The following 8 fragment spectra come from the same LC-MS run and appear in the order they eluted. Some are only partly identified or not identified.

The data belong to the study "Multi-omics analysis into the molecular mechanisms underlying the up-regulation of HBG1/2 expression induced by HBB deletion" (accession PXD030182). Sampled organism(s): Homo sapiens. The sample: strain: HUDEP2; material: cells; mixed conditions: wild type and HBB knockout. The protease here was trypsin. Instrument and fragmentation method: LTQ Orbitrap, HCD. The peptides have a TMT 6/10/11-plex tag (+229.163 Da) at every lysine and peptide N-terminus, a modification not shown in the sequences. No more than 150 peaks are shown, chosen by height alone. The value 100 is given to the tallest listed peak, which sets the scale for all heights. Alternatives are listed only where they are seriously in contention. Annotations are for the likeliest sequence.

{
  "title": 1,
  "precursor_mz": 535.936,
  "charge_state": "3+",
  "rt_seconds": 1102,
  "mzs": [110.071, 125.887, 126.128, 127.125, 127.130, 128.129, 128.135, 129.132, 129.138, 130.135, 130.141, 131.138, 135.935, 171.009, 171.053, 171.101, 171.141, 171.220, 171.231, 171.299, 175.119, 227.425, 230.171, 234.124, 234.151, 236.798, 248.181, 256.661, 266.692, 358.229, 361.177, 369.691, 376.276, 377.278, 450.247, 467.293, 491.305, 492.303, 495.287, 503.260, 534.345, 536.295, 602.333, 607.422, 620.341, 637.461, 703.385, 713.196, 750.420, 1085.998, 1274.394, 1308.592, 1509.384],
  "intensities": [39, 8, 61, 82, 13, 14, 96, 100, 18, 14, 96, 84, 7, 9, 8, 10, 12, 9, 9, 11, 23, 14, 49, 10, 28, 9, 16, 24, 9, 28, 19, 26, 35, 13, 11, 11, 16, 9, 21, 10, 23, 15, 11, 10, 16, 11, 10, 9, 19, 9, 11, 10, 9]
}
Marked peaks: none made
Match: no reliable match

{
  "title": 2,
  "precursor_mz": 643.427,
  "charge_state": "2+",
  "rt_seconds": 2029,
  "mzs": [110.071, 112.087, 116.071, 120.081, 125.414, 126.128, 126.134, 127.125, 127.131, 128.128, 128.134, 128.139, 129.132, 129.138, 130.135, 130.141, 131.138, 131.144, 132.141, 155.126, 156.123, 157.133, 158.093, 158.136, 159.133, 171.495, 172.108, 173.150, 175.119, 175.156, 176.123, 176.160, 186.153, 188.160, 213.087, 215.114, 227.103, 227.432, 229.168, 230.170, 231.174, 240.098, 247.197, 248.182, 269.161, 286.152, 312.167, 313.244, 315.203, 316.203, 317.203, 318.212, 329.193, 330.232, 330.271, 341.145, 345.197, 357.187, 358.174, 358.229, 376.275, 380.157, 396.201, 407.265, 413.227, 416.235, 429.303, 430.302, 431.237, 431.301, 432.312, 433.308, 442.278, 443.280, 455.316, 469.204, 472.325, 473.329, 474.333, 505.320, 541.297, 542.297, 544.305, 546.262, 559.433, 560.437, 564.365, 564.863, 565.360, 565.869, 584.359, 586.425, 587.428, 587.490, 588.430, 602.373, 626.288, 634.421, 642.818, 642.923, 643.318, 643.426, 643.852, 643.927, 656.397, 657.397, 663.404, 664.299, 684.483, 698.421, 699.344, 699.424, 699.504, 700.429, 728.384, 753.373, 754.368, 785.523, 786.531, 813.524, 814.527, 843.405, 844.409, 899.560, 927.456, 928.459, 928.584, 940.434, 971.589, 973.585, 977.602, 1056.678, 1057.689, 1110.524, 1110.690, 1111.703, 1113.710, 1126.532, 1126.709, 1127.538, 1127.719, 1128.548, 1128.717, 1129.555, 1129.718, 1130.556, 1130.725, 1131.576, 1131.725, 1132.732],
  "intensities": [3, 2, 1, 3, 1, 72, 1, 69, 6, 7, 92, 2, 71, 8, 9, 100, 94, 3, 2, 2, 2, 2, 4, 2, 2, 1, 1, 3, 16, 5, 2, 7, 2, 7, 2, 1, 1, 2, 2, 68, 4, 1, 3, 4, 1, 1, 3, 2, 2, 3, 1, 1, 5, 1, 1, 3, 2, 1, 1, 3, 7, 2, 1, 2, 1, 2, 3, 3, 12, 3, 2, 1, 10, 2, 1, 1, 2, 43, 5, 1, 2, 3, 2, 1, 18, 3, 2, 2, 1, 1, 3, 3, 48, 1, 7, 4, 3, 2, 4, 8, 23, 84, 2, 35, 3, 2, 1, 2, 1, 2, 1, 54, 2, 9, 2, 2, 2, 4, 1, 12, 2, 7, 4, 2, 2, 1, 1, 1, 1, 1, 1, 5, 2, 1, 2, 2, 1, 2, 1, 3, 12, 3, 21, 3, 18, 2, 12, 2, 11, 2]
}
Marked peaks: none made
Match: unidentified

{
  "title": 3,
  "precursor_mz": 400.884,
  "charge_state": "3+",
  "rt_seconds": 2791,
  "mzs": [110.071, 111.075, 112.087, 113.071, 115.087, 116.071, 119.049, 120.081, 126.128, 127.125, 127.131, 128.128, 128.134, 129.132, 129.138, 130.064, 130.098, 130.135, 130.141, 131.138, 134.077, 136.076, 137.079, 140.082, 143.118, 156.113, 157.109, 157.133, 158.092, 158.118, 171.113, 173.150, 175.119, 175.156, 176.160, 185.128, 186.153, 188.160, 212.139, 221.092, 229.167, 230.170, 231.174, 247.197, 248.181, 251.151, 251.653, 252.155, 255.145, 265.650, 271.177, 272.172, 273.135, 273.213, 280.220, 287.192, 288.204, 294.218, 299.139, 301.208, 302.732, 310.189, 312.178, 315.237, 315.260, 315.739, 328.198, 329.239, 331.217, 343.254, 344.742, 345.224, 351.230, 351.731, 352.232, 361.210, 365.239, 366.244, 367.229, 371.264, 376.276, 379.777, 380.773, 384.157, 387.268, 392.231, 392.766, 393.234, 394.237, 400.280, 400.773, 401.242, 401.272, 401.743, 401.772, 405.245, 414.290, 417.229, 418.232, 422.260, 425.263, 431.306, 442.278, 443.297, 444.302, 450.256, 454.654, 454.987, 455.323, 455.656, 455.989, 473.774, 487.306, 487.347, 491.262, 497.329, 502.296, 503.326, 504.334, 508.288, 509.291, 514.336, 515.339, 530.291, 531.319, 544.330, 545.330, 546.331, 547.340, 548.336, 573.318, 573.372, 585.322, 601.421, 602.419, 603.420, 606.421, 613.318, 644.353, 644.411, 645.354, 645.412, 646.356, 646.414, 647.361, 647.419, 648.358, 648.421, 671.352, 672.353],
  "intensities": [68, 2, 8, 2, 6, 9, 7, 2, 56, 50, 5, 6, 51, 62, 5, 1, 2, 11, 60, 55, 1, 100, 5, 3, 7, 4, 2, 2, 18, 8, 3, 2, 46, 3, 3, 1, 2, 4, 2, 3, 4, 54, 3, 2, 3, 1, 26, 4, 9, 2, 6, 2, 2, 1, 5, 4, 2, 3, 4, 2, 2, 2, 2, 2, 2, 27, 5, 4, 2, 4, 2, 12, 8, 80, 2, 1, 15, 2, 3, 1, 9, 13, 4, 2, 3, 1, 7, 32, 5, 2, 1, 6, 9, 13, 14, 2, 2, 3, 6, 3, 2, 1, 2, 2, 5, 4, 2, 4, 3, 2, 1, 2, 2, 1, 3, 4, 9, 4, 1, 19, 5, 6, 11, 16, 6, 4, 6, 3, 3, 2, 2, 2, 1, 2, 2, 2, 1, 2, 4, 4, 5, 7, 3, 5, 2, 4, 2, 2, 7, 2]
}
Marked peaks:
immonium H	110.071
immonium H isotope	111.075
immonium R-NH3	112.087
reporter ion	126.128
reporter ion	127.125
reporter ion	127.131
reporter ion	128.128
reporter ion	128.134
reporter ion	129.132
reporter ion	129.138
reporter ion	130.135
reporter ion	130.141
reporter ion	131.138
immonium Y	136.076
immonium Y isotope	137.079
internal GI-CO	143.118
y1-H2O	157.109
y1-NH3	158.092
internal GI	171.113
y1	175.119
internal YG	221.092
cleaved tag	230.170
cleaved tag isotope	231.174
b2++	265.650
y2-NH3	271.177
y2	288.204
y3-NH3	328.198
y3	345.224
a1	365.239
a1 isotope	366.244
internal YYG	384.157
b1	393.234
b1 isotope	394.237
y4-NH3	491.262
a2	502.296
y4	508.288
y4 isotope	509.291
b2	530.291
y5	671.352
y5 isotope	672.353
Match: YHYYGIR (confidence 0.45) / YHYYGLR (confidence 0.45) / another sequence or form (confidence 0.10)

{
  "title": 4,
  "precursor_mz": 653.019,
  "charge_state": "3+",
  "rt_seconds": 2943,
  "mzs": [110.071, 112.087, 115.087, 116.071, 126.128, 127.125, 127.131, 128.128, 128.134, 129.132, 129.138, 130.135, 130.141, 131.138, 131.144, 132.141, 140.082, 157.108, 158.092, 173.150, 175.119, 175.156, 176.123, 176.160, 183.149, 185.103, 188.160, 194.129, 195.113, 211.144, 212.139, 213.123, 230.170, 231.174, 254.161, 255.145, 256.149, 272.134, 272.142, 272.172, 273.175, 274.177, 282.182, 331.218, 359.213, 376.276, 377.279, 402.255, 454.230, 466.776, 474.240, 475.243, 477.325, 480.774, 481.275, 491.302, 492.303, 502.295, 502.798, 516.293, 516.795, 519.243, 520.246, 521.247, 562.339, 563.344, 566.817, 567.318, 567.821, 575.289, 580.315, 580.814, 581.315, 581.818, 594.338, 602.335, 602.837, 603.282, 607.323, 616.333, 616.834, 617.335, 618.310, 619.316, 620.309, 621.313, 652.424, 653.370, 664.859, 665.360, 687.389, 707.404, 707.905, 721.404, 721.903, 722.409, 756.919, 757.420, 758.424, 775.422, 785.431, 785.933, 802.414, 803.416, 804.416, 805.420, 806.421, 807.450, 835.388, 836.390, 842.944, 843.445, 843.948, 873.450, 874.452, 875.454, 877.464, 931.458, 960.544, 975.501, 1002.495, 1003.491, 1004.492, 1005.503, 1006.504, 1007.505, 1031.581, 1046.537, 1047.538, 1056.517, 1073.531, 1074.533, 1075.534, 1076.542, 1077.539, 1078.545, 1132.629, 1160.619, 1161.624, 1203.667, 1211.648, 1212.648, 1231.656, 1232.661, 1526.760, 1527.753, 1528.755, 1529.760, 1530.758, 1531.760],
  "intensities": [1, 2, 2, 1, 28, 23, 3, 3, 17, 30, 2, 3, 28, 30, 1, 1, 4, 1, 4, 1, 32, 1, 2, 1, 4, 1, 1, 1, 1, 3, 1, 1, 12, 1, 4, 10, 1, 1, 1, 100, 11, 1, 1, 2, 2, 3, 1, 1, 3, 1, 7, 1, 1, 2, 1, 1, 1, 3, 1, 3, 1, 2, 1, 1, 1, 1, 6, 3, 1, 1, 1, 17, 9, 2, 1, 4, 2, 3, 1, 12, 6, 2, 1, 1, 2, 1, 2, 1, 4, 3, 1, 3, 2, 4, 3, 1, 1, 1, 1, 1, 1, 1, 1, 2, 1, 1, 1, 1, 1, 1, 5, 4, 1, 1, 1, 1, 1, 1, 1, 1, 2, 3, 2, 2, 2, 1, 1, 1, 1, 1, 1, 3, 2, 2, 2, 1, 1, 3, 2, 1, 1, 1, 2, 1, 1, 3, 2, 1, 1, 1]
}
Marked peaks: none made
Match: no reliable match
Some peaks fit a peptide that may have been co-isolated: EDEKAEAPLAGDPR (3+, m/z 652.69): y1 175.119, y2 272.172, b2 474.240, b3 603.282, b4 960.544, b5 1031.581, b6 1160.619, b7 1231.656

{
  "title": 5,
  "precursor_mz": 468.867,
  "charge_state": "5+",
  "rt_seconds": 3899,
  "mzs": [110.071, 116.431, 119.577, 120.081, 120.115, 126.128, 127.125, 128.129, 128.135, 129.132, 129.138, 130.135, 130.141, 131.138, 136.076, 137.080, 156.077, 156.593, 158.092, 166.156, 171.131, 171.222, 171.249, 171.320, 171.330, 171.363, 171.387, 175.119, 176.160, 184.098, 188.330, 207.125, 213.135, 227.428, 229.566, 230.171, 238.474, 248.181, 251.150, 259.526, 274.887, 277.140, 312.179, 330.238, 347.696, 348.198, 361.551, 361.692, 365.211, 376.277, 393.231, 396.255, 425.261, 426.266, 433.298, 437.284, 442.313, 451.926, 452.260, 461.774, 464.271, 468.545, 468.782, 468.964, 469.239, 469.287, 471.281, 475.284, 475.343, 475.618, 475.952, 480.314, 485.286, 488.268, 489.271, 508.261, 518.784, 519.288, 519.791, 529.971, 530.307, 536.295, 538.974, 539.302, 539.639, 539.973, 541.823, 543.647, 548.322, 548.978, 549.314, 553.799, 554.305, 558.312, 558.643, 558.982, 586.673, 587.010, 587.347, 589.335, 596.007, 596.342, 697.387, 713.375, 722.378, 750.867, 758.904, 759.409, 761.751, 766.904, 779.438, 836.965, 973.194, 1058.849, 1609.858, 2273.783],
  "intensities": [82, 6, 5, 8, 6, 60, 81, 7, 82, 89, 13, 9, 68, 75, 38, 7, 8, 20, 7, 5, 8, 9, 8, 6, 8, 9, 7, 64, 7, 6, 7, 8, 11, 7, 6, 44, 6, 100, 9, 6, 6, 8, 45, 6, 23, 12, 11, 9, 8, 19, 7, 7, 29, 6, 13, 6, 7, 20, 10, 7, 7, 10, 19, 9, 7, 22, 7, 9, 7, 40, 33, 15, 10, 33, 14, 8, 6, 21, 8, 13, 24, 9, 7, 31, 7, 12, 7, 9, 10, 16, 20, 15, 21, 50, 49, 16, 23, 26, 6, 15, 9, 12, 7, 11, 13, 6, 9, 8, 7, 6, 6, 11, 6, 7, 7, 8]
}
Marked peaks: none made
Match: unassigned

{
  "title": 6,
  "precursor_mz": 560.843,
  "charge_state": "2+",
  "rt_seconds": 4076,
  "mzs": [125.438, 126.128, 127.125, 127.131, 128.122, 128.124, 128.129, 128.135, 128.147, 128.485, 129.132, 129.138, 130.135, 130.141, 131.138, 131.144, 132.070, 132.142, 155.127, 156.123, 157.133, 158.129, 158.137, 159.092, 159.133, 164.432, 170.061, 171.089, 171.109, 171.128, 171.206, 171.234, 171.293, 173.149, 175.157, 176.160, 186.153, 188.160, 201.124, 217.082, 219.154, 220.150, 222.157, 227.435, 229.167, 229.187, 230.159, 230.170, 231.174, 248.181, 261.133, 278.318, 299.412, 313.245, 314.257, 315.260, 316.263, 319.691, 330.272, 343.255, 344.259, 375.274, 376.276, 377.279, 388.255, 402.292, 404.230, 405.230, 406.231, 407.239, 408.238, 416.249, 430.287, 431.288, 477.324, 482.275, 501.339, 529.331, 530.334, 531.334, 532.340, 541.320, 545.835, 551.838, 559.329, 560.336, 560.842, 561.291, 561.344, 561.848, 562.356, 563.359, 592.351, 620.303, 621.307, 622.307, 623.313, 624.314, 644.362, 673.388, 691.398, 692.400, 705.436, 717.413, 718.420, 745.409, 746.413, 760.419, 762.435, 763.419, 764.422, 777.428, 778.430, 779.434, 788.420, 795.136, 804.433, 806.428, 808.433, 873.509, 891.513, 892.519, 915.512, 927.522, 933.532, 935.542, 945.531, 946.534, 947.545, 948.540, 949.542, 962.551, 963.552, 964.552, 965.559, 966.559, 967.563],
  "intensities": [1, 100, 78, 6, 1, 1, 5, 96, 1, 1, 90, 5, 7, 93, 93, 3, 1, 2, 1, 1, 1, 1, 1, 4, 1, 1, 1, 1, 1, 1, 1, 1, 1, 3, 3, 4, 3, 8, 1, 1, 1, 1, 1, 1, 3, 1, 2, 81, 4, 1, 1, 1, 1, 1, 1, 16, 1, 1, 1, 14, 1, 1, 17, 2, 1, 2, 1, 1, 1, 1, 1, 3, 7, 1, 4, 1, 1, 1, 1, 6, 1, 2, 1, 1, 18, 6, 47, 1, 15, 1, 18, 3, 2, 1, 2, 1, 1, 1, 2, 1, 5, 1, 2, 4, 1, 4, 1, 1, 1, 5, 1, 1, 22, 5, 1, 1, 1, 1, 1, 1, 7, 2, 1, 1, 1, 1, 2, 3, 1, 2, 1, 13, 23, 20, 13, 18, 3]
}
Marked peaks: none made
Match: no confident match

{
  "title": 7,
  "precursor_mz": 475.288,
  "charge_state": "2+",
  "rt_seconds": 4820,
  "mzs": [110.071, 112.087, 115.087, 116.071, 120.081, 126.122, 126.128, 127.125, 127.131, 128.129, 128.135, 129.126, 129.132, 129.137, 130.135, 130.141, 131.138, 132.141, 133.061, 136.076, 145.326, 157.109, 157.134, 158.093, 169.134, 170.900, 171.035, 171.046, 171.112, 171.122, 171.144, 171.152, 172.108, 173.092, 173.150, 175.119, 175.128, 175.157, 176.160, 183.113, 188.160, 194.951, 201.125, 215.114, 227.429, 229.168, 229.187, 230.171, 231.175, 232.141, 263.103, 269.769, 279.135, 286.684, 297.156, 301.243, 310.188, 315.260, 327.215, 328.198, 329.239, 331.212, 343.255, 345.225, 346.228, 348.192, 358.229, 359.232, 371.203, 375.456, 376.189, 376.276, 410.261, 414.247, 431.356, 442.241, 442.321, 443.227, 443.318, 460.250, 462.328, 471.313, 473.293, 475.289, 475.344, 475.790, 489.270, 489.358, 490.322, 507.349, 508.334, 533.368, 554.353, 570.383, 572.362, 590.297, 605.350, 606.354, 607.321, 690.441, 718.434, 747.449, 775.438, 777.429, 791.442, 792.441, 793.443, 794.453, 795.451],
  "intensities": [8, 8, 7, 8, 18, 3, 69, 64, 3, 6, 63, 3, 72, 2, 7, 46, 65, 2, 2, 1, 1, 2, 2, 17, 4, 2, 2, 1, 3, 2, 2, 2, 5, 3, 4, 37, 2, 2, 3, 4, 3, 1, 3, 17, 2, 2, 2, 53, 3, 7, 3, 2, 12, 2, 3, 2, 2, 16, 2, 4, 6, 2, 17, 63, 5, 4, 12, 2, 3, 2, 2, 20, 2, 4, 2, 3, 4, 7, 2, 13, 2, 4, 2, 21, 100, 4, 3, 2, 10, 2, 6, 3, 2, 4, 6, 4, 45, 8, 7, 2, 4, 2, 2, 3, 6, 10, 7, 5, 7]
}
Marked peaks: none made
Match: no peptide assigned

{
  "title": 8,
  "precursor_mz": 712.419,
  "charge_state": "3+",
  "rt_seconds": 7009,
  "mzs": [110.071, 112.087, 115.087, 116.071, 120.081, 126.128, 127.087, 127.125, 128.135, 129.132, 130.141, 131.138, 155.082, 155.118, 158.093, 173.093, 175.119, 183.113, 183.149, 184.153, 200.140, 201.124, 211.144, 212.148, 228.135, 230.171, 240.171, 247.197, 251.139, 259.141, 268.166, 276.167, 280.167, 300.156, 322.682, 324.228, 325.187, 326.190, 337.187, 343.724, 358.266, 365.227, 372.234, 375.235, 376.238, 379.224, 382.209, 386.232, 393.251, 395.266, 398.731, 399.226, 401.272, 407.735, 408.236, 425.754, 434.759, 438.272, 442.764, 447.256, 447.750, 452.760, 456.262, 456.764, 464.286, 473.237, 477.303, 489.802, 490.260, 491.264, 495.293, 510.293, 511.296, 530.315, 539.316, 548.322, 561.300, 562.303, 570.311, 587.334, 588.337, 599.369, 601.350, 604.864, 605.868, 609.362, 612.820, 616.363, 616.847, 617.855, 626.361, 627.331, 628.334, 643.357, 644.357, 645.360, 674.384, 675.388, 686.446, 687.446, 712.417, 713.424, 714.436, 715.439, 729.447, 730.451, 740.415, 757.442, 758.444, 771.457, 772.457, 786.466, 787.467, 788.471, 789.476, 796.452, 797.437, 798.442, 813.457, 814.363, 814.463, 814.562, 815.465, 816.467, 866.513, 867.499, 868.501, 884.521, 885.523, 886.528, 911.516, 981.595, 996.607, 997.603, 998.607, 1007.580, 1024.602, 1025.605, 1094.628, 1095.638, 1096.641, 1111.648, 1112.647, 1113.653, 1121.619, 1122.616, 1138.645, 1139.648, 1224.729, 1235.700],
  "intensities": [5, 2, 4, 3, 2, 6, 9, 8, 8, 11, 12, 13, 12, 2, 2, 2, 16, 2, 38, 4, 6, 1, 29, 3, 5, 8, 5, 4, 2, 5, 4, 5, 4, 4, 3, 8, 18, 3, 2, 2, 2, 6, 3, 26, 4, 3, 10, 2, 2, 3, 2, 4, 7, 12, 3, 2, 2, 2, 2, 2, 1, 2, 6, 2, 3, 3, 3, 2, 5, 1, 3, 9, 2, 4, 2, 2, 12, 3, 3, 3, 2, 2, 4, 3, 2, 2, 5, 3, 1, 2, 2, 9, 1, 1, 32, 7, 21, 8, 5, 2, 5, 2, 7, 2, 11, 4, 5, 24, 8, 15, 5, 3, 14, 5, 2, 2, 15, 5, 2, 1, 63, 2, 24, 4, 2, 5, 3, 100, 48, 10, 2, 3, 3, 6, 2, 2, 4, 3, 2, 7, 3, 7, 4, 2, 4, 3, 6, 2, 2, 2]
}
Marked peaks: none made
Match: no confident match